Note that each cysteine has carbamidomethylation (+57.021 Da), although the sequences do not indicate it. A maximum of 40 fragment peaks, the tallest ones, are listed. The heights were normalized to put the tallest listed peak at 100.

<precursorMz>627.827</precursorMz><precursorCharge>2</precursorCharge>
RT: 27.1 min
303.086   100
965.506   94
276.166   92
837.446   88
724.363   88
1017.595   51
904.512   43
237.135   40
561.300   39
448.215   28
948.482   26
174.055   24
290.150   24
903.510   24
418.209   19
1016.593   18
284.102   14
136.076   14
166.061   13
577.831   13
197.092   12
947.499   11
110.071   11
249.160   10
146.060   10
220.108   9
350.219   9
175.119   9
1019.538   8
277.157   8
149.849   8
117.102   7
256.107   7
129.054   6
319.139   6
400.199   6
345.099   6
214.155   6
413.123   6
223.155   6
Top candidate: VW[Trp->Kynurenin]QLYIGDTR - fairly high
Mods: oxidation to kynurenine on W2
Chemical formula: C57H87N15O17
Share of listed intensity explained: 55%
Bonds covered: 7 of 9
Stretches of unproven order: V1-W2, G7-D8
Peak labels: y1 = 175.119; y2 = 276.166; y4 = 448.215; y5 = 561.300; y6 = 724.363; y7 = 837.446; y8 = 965.506; b2 = 290.150; b3 = 418.209; y8-H2O = 947.499; y8-NH3 = 948.482; b3-H2O = 400.199; int LY-CO = 249.160; int LY = 277.157; int W[Trp->Kynurenin]Q = 319.139; Y immonium = 136.076

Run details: The sample under study is from Mus musculus. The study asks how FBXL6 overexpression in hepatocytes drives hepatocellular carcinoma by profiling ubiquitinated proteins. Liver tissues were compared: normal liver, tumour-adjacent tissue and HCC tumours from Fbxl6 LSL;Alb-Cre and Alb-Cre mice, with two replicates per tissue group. Recorded for this sample: material: liver tissue; health: tumour-adjacent tissue. The peptides result from digestion with trypsin. Acquired on Orbitrap Fusion with HCD.